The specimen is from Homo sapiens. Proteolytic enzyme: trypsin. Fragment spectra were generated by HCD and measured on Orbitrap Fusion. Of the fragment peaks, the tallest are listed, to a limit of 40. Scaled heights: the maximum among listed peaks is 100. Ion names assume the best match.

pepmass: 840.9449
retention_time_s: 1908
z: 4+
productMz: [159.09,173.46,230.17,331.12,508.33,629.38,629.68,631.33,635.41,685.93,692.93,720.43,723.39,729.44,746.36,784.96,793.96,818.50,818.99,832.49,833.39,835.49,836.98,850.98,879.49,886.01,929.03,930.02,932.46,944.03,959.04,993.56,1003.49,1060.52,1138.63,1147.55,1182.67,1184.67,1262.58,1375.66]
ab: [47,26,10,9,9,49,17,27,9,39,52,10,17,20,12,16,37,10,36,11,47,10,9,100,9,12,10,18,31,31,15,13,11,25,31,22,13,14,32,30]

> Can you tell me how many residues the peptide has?
A total of 26 residues.

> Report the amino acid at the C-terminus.
Arginine, written R.

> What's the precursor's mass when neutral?
3359.750 Da. Working: subtract the proton mass 1.00728 from the m/z, then multiply by 4.

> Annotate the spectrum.
159.09 (imm. W), 230.17 (whole tag), 331.12 (internal SEN), 508.33 (b5++), 629.38 (b7++), 631.33 (y5), 685.93 (b8++), 720.43 (b9-H2O++), 729.44 (b9++), 746.36 (y6), 784.96 (b10-H2O++), 793.96 (b10++), 833.39 (y7), 850.98 (b11++), 932.46 (y8), 944.03 (b12++), 993.56 (b13++), 1003.49 (y9), 1060.52 (y10), 1147.55 (y11), 1262.58 (y12), 1375.66 (y13)

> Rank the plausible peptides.
* [+229.1629]-K[+229.1629]LVTDQNISENWVIDSGAVSDWNVGR | 99%